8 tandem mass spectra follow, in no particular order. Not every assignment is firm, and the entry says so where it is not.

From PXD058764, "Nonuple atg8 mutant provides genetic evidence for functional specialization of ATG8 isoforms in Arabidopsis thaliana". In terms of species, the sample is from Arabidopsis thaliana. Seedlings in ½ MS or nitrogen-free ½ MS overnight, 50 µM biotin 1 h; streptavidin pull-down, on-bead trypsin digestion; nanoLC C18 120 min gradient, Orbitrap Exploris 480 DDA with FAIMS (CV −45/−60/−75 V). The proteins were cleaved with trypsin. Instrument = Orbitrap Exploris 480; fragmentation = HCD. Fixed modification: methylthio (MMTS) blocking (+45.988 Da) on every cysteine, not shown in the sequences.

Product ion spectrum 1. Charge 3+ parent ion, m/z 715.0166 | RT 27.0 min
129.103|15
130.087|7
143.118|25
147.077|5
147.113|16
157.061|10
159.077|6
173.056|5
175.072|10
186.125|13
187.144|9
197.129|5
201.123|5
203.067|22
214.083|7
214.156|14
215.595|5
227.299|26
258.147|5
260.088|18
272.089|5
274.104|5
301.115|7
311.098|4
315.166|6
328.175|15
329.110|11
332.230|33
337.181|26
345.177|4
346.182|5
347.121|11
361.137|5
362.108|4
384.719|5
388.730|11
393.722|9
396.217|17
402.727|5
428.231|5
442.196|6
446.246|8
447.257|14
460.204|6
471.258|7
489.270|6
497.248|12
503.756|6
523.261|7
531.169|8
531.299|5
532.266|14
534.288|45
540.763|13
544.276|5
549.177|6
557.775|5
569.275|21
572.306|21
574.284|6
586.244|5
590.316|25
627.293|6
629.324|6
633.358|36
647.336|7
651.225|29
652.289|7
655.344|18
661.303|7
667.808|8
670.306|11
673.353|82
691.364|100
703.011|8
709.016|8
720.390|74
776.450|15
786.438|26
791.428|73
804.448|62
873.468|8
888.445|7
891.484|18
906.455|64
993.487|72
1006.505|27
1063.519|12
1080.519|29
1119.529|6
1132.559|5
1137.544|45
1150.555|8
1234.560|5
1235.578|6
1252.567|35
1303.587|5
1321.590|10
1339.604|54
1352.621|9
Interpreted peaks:
y6: 691.364
y6-H2O: 673.353
b9: 993.487
y7: 804.448
b13: 1339.604
b11: 1137.544
b10: 1080.519
y9: 1006.505
y7-H2O: 786.438
y6-H2O++: 337.181
internal SD: 203.067
b11++: 569.275
internal GSD: 260.088
y1: 147.113
y1-H2O: 129.103
y10++: 532.266
b10++: 540.763
b9++: 497.248
y10: 1063.519
b13++: 670.306
internal SGSD: 347.121
internal SD-CO: 175.072
b13-H2O: 1321.590
y7-H2O++: 393.722
prec-H2O+++: 709.016
y11: 1150.555
b13-H2O++: 661.303
y1-NH3: 130.087
y10-H2O++: 523.261
internal SNI: 315.166
y9++: 503.756
b11-H2O: 1119.529
y7++: 402.727
internal IS: 201.123
y11-H2O: 1132.559
y6++: 346.182
internal ISGS: 345.177
Ranking:
#1 LDGSRIDVISGSDLETSNIK with an aluminium ion in place of three protons (+23.958 Da) (unlocalised) (0.40)

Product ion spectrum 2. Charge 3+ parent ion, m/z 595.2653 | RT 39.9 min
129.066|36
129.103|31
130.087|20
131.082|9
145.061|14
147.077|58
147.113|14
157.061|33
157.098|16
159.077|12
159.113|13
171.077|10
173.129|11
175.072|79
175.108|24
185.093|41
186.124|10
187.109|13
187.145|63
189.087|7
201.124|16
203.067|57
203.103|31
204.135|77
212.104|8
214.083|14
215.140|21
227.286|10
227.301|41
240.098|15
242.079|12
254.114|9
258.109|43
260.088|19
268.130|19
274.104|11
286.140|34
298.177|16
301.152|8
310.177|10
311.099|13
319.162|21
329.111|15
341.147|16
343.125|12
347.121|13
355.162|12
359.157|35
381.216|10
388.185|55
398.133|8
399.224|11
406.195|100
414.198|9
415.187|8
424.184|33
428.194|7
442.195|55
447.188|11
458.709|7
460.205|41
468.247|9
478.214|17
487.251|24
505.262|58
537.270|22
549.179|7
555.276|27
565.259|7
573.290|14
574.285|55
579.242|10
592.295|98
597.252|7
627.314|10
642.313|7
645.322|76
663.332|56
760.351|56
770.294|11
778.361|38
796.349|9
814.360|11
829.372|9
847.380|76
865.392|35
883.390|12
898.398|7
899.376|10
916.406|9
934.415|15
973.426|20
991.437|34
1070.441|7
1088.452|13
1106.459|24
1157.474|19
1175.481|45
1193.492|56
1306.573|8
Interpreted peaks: no ion series assigned
Ranking: none found

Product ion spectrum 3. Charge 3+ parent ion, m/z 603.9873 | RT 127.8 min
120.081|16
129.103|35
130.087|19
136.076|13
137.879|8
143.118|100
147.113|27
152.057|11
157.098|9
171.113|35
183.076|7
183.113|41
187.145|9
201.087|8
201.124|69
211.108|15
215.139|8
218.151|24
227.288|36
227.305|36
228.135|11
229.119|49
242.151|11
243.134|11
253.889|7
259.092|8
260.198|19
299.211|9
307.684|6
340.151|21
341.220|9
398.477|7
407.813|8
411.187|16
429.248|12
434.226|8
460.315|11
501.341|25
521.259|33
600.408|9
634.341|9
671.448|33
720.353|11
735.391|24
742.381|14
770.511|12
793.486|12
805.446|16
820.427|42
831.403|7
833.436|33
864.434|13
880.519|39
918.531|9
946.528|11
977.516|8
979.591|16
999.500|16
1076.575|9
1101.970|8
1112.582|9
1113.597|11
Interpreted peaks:
a2: 143.118
y2-NH3: 201.124
y15++: 820.427
y1-H2O: 129.103
b2: 171.113
b8: 833.436
y5: 521.259
y1: 147.113
y2: 218.151
y7: 735.391
y1-NH3: 130.087
a8: 805.446
y13++: 742.381
y8: 864.434
b9: 946.528
internal EL: 243.134
b3: 228.135
b7: 720.353
internal TI-CO: 187.145
y6: 634.341
internal GV: 157.098
a9: 918.531
y4: 434.226
internal TI: 215.139
y9: 977.516
Ranking:
#1 GLGVEELILETISTDAK with a sodium ion in place of a proton (+21.982 Da); the site is not settled (0.90)

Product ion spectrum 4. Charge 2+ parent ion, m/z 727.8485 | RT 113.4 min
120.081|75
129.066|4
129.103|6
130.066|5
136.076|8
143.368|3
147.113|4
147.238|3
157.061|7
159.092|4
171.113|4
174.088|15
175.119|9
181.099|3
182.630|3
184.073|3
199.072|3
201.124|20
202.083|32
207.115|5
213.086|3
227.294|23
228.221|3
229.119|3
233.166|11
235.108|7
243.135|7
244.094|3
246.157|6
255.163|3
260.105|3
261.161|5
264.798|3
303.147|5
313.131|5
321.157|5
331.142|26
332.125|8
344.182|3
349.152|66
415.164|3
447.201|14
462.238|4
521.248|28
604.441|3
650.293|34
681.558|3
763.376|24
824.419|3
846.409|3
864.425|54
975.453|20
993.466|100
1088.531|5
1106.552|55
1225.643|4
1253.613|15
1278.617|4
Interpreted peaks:
y8: 993.466
imm. F: 120.081
b3: 349.152
y9: 1106.552
y7: 864.425
y5: 650.293
b2: 202.083
y4: 521.248
b3-H2O: 331.142
y6: 763.376
y8-H2O: 975.453
a2: 174.088
y10: 1253.613
y3-NH3: 447.201
internal FI-CO: 233.166
y1: 175.119
b3-NH3: 332.125
internal SF: 235.108
internal IE: 243.135
y2: 246.157
a3: 321.157
y9-H2O: 1088.531
internal SF-CO: 207.115
internal FI: 261.161
b4: 462.238
imm. W: 159.092
b2-H2O: 184.073
y7-H2O: 846.409
internal IET: 344.182
Ranking:
#1 NSFIETLEGW[+31.9898]AR (0.90)

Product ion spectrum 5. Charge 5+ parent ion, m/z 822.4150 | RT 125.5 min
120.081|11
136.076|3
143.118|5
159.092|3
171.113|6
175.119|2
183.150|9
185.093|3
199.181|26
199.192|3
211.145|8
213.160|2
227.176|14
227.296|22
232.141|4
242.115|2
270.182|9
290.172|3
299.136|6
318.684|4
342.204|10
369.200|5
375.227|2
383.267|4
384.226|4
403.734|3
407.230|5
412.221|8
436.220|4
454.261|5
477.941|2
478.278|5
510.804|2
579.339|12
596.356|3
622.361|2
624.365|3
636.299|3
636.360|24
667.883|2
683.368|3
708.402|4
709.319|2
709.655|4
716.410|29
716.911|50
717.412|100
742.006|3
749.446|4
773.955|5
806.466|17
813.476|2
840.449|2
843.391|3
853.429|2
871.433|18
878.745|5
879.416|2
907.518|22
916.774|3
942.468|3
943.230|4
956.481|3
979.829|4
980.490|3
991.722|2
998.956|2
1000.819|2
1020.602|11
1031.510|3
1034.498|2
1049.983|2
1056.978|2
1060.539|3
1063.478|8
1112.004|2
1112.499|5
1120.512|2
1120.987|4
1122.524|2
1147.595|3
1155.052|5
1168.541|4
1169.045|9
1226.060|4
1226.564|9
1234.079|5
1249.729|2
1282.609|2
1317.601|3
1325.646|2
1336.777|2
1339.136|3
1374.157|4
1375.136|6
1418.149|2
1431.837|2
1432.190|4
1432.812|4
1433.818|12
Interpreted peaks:
y15++ isotope: 716.911
y15++: 716.410
a2: 199.181
y6: 636.360
y9: 907.518
y8: 806.466
b2: 227.176
y5: 579.339
y10: 1020.602
imm. F: 120.081
b3: 342.204
internal PSGGI: 412.221
internal PSGG: 299.136
b22++: 1234.079
y9++: 454.261
y3: 369.200
y2: 232.141
y6++: 318.684
y7: 749.446
y5++: 290.172
y13++: 624.365
y8++: 403.734
imm. Y: 136.076
b24++: 1339.136
y15+++: 477.941
y14++: 667.883
internal PGS: 242.115
b23++: 1282.609
y10++: 510.804
y1: 175.119
y7++: 375.227
Ranking:
#1 LLDPGSSFLELSQLAGHELYEEPLPSGGIITGIGPIHGR + a calcium ion in place of two protons (+37.947 Da) (site open) (0.40)

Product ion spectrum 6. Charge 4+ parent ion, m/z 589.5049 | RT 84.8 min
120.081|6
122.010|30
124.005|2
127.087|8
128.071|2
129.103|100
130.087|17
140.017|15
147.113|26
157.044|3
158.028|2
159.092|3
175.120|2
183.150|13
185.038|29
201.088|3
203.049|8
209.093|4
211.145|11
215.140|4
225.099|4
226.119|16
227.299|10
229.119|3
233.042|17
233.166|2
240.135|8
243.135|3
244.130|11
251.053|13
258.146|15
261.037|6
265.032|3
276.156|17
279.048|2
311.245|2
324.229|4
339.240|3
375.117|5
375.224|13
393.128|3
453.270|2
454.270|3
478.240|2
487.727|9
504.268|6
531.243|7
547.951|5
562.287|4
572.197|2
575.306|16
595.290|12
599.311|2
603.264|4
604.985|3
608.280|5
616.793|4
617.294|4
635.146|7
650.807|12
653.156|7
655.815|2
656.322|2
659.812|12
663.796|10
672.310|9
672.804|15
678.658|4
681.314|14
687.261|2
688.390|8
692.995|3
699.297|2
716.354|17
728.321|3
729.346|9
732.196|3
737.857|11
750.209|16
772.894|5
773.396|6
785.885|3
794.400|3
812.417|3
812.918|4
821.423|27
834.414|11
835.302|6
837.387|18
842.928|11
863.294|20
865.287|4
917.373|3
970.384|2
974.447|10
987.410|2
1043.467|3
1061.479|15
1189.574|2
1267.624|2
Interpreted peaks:
y1-H2O: 129.103
y1: 147.113
b7-H2O: 863.294
y7: 837.387
y1-NH3: 130.087
y2: 276.156
y5: 575.306
b6-H2O: 750.209
y2-H2O: 258.146
y11-NH3++: 672.804
y9: 1061.479
y11++: 681.314
y3: 375.224
a2: 251.053
internal PL-CO: 183.150
internal PL: 211.145
internal DK: 244.130
y14-NH3++: 834.414
y14++: 842.928
y12++: 737.857
y8: 974.447
y12-NH3++: 729.346
y8++: 487.727
y11-H2O++: 672.310
y6: 688.390
b5-H2O: 653.156
y9++: 531.243
y4: 504.268
b2-H2O: 261.037
y10-NH3++: 608.280
y10++ isotope: 617.294
y14+++: 562.287
internal LE-CO: 215.140
internal PLL: 324.229
y10++: 616.793
internal SH: 225.099
y9-H2O: 1043.467
y15+++: 604.985
internal LE: 243.135
y13++: 794.400
internal DKPL: 454.270
b15-H2O++: 917.373
internal AE: 201.088
internal CD: 265.032
internal KPL: 339.240
internal CDK: 393.128
y13-NH3++: 785.885
internal EV: 229.119
y17+++: 692.995
internal PLLE: 453.270
b2: 279.048
Ranking:
#1 ECCDKPLLEK[+43.0058]SHCIAEVEK (0.65)

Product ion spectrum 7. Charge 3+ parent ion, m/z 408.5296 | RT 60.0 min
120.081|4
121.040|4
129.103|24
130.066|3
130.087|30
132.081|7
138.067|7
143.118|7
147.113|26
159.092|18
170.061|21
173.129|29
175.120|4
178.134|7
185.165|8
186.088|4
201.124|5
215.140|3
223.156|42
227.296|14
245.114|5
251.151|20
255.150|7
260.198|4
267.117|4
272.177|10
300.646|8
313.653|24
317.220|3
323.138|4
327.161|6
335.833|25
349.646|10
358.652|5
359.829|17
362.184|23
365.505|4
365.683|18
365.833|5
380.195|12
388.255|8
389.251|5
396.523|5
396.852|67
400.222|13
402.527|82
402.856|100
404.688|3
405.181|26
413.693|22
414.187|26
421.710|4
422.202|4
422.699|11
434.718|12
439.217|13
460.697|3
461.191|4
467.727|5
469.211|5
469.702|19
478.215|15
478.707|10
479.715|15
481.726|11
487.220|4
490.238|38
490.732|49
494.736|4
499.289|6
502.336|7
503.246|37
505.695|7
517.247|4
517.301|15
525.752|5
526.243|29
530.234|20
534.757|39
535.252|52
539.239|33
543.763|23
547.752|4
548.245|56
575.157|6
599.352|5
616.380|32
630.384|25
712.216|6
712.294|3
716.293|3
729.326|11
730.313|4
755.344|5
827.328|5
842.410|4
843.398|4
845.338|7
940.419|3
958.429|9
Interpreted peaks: no ion series assigned
Ranking: no confident match

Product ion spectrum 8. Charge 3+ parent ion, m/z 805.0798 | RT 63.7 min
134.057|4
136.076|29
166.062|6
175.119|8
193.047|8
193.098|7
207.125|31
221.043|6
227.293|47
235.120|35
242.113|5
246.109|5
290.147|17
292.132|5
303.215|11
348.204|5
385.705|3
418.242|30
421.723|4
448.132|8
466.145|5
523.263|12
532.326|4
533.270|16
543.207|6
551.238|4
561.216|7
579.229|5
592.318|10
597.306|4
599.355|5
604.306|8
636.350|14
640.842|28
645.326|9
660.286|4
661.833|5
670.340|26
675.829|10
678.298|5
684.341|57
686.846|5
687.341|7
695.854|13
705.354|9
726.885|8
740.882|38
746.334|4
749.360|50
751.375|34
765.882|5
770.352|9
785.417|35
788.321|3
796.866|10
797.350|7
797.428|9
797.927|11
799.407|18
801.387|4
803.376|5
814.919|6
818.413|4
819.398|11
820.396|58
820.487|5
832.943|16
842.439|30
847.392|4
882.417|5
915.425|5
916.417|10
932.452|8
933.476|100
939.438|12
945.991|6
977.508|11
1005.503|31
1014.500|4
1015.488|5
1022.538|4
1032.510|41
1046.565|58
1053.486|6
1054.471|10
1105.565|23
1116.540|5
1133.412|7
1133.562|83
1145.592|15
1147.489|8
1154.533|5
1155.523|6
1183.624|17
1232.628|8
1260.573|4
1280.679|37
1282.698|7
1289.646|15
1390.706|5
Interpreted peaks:
y8: 933.476
b10: 1133.562
y7: 820.396
y9: 1046.565
b12++: 684.341
y6: 749.360
b13++: 740.882
y11: 1280.679
b7: 785.417
internal PH: 235.120
internal PH-CO: 207.125
b9: 1005.503
b8: 842.439
imm. Y: 136.076
y11++: 640.842
a10: 1105.565
prec-NH3+++: 799.407
y10: 1183.624
b15++: 832.943
y12-H2O++: 695.854
y4: 523.263
a9: 977.508
b14++ isotope: 797.927
y10++: 592.318
b12-NH3++: 675.829
b14++: 797.428
y1: 175.119
b17++: 945.991
y14++: 814.919
b5: 599.355
internal PHL: 348.204
b10-NH3: 1116.540
y7-NH3: 803.376
y12-H2O: 1390.706
internal YQ: 292.132
internal PHLIA: 532.326
b8++: 421.723
Ranking:
#1 KLVT[+27.9949]EADGYQPHLIAPEQGYR (0.60)
#2 [+27.9949]-KLVTEADGYQPHLIAPEQGYR (0.10)
Localization is not certain.